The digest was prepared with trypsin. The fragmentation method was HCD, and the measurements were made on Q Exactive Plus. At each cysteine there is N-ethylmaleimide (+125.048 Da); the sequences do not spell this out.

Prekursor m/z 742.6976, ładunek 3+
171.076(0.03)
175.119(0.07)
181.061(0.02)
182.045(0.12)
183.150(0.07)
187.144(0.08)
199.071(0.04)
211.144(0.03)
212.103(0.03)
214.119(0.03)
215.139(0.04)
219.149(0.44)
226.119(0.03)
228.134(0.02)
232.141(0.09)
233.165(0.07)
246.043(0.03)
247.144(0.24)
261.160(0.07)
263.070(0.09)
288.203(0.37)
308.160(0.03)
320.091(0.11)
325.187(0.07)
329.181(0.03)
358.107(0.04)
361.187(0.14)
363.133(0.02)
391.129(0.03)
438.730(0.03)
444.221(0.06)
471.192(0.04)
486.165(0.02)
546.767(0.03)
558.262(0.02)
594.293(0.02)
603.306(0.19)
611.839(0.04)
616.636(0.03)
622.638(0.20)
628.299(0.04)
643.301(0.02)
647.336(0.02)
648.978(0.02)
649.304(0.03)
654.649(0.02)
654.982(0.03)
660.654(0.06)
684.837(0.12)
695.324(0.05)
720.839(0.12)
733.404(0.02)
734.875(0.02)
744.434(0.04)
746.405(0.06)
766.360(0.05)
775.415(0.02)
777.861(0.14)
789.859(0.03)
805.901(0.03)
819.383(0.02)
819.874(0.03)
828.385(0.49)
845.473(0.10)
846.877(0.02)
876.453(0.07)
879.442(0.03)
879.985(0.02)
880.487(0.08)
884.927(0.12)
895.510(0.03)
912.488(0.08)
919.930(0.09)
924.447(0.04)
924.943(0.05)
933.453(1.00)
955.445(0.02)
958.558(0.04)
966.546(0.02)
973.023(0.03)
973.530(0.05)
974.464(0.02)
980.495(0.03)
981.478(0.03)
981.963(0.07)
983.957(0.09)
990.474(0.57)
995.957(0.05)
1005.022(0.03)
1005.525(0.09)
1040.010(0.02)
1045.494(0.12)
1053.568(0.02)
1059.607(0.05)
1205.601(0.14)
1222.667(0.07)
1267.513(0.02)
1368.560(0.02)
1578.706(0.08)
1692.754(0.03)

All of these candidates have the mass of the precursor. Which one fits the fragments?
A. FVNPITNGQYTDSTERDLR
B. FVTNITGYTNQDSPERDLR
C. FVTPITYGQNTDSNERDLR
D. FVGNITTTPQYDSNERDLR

Option A: FVNPITNGQYTDSTERDLR.

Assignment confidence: confident
Interpreted peaks: 933.45: y16^2, 990.47: y17^2, 828.39: y14^2, 219.15: a2, 288.20: y2, 247.14: b2, 622.64: y16^3, 777.86: y13^2, 361.19: b3, 884.93: y15^2, 720.84: y12^2, 187.14: internal IT-CO, 876.45: y7, 183.15: internal PI-CO, 981.96: y17-NH3^2, 175.12: y1, 325.19: internal NPI, 660.65: y17^3, 924.94: y16-NH3^2, 924.45: y16-H2O^2, 215.14: internal IT, 628.30: y10^2, 211.14: internal PI, 214.12: internal VN, 329.18: internal ITN, 546.77: y9^2, 819.87: y14-NH3^2, 212.10: internal NP, 438.73: y7^2, 981.48: y17-H2O^2, 1040.01: y18^2, 819.38: y14-H2O^2